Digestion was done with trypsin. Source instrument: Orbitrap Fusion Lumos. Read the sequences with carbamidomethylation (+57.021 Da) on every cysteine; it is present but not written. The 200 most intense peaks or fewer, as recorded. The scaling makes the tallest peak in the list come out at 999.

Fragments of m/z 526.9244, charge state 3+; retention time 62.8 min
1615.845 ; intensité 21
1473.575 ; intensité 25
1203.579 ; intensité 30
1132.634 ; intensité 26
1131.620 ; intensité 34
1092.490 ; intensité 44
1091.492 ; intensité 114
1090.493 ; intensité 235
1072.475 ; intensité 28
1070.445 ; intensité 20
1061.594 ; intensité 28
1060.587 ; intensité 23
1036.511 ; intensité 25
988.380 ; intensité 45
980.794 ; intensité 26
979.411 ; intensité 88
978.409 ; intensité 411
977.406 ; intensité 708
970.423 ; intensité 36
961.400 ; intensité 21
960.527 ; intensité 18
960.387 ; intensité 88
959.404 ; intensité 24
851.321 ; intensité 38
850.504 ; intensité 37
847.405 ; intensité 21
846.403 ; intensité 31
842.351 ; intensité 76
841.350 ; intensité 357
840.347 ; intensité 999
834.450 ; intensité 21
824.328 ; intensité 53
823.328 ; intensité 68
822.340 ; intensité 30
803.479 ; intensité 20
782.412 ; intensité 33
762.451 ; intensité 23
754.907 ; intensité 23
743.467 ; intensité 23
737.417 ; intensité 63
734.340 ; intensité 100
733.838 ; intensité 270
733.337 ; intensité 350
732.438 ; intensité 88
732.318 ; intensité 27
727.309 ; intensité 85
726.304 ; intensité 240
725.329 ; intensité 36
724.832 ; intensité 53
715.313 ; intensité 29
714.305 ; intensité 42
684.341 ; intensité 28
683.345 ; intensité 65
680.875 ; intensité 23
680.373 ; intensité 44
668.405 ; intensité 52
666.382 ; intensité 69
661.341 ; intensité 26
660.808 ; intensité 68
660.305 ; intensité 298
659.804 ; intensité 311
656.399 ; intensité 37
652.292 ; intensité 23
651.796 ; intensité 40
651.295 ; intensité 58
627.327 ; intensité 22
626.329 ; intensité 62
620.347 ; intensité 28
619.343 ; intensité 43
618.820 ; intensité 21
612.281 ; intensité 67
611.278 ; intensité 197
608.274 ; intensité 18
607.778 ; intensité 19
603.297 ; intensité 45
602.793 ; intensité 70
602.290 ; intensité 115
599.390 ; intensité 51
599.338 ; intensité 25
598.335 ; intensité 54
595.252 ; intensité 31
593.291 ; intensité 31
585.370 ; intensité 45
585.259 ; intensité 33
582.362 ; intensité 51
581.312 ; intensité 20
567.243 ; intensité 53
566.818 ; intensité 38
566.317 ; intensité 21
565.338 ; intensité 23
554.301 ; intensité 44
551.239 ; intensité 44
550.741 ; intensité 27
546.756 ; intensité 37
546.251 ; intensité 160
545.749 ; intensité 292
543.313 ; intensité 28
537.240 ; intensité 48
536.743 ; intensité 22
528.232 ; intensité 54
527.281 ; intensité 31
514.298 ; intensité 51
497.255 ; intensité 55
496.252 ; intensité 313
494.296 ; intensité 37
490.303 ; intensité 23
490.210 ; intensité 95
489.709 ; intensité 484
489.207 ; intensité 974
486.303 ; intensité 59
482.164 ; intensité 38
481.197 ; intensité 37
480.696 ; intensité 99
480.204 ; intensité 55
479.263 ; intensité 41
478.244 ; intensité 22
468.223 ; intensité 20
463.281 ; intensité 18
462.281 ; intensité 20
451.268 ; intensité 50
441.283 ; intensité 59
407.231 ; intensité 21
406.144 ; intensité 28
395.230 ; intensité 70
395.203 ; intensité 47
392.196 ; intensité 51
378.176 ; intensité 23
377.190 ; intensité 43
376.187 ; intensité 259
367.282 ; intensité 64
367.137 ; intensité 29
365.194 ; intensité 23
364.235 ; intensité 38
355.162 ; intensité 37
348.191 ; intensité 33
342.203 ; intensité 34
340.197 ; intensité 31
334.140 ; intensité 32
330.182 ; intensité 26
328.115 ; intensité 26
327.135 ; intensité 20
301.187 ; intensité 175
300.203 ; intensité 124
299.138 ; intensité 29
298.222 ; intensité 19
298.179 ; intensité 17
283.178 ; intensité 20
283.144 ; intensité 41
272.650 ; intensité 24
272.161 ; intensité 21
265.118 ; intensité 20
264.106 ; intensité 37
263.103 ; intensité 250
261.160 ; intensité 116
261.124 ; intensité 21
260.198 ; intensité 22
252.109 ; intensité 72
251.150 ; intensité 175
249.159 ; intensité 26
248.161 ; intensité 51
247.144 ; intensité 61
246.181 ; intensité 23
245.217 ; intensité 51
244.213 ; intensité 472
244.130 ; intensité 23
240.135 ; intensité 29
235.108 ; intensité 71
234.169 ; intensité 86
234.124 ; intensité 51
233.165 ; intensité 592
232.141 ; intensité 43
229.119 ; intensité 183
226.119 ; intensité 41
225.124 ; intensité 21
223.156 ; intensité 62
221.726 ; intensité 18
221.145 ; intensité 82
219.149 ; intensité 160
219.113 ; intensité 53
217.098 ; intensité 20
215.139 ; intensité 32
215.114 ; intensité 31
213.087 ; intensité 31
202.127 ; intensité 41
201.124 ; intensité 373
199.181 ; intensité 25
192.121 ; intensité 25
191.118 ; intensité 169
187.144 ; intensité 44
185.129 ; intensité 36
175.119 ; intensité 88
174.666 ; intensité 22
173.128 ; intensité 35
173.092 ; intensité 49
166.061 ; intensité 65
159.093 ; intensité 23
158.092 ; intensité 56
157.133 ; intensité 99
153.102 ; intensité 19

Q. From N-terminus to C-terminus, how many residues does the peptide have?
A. A total of 13 residues.

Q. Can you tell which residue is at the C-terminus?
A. Residue: arginine (R).

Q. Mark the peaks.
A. 175.119 is y1 +R | 232.141 is y2 +G | 395.203 is y3 +Y | 496.252 is y4 +T | 611.278 is y5 +D | 726.304 is y6 +D | 840.347 is y7 +N | 977.406 is y8 +H | 489.207 is y8 2+ | 1090.493 is y9 +L | 545.749 is y9 2+ | 1203.579 is y10 +I | 602.290 is y10 2+ | 659.804 is y11 2+ +D | 733.337 is y12 2+ +F | 261.160 is b2 +IF | 376.187 is b3 +D | 158.092 is y1-NH3 | 215.114 is y2-NH3 | 377.190 is y3-H2O | 378.176 is y3-NH3 | 478.244 is y4-H2O | 822.340 is y7-H2O | 823.328 is y7-NH3 | 959.404 is y8-H2O | 960.387 is y8-NH3 | 480.204 is y8-H2O 2+ | 480.696 is y8-NH3 2+ | 1072.475 is y9-H2O | 536.743 is y9-H2O 2+ | 537.240 is y9-NH3 2+ | 593.291 is y10-H2O 2+ | 651.295 is y11-NH3 2+ | 724.832 is y12-NH3 2+ | 233.165 is a2 | 348.191 is a3 | 201.124 is int(DI-CO) | 223.156 is int(LH-CO) | 229.119 is int(DI) | 235.108 is int(FD-CO) | 251.150 is int(LH) | 252.109 is int(HN) | 263.103 is int(FD) | 265.118 is int(TY) | 342.203 is int(DIL) | 364.235 is int(ILH) | 365.194 is int(LHN) | 367.137 is int(HND) | 479.263 is int(DILH) | 482.164 is int(HNDD) | 202.127 is int(DI-CO) iso1 | 234.169 is a2 iso1 | 264.106 is int(FD) iso1 | 481.197 is y8-NH3 2+ iso1 | 489.709 is y8 2+ iso1 | 490.210 is y8 2+ iso2 | 497.255 is y4 iso1 | 546.251 is y9 2+ iso1 | 546.756 is y9 2+ iso2 | 602.793 is y10 2+ iso1 | 603.297 is y10 2+ iso2 | 612.281 is y5 iso1 | 651.796 is y11-NH3 2+ iso1 | 652.292 is y11-NH3 2+ iso2 | 660.305 is y11 2+ iso1 | 660.808 is y11 2+ iso2 | 725.329 is y12-NH3 2+ iso1 | 727.309 is y6 iso1 | 733.838 is y12 2+ iso1 | 734.340 is y12 2+ iso2 | 824.328 is y7-NH3 iso1 | 841.350 is y7 iso1 | 842.351 is y7 iso2 | 978.409 is y8 iso1 | 979.411 is y8 iso2 | 1091.492 is y9 iso1 | 1092.490 is y9 iso2

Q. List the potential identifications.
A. {"IFDILHNDDTYGR": "99%"}